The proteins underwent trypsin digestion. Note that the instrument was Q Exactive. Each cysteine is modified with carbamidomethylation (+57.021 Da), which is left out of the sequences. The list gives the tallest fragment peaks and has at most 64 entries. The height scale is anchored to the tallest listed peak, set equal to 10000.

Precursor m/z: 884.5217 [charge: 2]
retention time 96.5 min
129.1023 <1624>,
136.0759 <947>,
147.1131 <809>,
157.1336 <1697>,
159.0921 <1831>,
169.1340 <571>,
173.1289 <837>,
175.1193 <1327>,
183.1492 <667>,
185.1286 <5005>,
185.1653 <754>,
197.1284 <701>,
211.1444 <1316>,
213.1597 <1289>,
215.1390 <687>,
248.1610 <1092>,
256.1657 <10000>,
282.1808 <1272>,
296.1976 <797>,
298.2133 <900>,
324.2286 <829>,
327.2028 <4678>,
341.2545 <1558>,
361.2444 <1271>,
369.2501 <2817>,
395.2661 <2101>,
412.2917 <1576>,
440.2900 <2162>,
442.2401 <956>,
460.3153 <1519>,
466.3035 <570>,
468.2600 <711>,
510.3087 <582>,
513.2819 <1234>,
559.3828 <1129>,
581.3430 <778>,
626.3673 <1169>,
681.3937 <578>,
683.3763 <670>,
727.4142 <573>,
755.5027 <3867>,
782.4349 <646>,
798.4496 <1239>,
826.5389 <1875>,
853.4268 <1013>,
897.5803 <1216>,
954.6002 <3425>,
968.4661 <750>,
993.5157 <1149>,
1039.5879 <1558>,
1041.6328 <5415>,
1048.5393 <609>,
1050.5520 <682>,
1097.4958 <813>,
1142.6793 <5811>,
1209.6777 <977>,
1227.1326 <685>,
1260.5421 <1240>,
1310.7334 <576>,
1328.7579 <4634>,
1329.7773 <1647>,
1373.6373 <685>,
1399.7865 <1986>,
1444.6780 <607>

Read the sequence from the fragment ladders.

Precursor m/z 884.5217, charge 2+, neutral mass 1767.029 Da.

With water plus a proton (19.018) as the starting point, the y ladder from the C-terminus reads:
y1 147.1131: +128.0953 = K
y2 248.1610: +101.0479 = T
y3 361.2444: +113.0834 = L/I
y4 460.3153: +99.0709 = V
y5 559.3828: +99.0675 = V
y7 755.5027: +196.1199 = a mass that would fit P + V
y8 826.5389: +71.0362 = A
y9 897.5803: +71.0414 = A
y10 954.6002: +57.0199 = G
y11 1041.6328: +87.0326 = S
y12 1142.6793: +101.0465 = T
y13 1328.7579: +186.0786 = W
y14 1399.7865: +71.0286 = A
From the final y ion to the full peptide (MH+): 368.25 = an open gap

b series from the N-terminal end, starting value H+ (1.007):
b2 185.1286: +184.1213 = a mass that would fit A + L/I
b3 256.1657: +71.0371 = A
b4 369.2501: +113.0844 = L/I
b5 440.2900: +71.0399 = A
b6 626.3673: +186.0773 = W
b7 727.4142: +101.0469 = T

Putting the steps together: <184.1213>ALAWTSGAA<196.1199>VVLTK. This is not a full sequence. L = Leu or Ile.

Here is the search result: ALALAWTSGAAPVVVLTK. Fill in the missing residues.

184.1213: AL, 184.121 by calculation
196.1199: PV, 196.121 by calculation
Whole peptide: calculated 1767.029 Da, measured 1767.029.

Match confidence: 0.99
Annotated peaks: 129.10 y1-H2O, 147.11 y1, 157.13 a2, 159.09 Imm-W, 169.13 int(PV-CO), 185.13 b2, 185.17 int(VL-CO), 197.13 int(PV), 213.16 int(VL), 215.14 int(LT), 248.16 y2, 256.17 b3, 296.20 int(PVV), 298.21 int(LAL), 341.25 a4, 361.24 y3, 369.25 b4, 395.27 int(PVVV), 412.29 a5, 440.29 b5, 460.32 y4, 559.38 y5, 626.37 b6, 727.41 b7, 755.50 y7, 826.54 y8, 897.58 y9, 954.60 y10, 1041.63 y11, 1142.68 y12, 1328.76 y13, 1399.79 y14